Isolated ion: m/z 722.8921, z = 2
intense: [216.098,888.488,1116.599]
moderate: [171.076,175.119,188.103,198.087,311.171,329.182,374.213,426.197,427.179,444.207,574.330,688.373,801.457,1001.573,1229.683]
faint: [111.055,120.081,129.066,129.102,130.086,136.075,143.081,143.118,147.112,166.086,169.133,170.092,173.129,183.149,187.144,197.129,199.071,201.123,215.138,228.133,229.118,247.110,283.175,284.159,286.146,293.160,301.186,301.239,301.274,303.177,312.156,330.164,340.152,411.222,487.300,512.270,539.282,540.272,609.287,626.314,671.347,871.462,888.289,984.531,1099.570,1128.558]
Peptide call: NTLDISINSLAQR - high, 99%
Modified residues: none
Elemental formula: C60H105N19O22
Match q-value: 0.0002
Precursor neutral mass: 1443.770 Da
Residues the ladder does not order: N1-T2
Peaks accounted for: 888.488 [y8], 1116.599 [y10], 216.098 [b2], 1001.573 [y9], 444.207 [b4], 188.103 [a2], 688.373 [y6], 1229.683 [y11], 801.457 [y7], 198.087 [b2-H2O], 311.171 [b3-H2O], 175.119 [y1], 426.197 [b4-H2O], 574.330 [y5], 374.213 [y3], 329.182 [b3], 427.179 [b4-NH3], 330.164 [internal-TLD], 303.177 [y2], 201.123 [internal-IS], 187.144 [internal-TL-CO], 312.156 [b3-NH3], 229.118 [internal-LD], 487.300 [y4], 199.071 [b2-NH3], 539.282 [b5-H2O], 215.138 [internal-TL], 1099.570 [y10-NH3], 197.129 [internal-TL-H2O], 671.347 [y6-NH3], 301.186 [a3], 228.133 [internal-IN], 173.129 [internal-IS-CO], 626.314 [b6-H2O]

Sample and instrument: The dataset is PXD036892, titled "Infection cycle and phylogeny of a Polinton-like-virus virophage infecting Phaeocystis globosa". Sample conditions: method: Q Exactive HF. The proteins underwent trypsin digestion. Tandem mass spectra were obtained by HCD.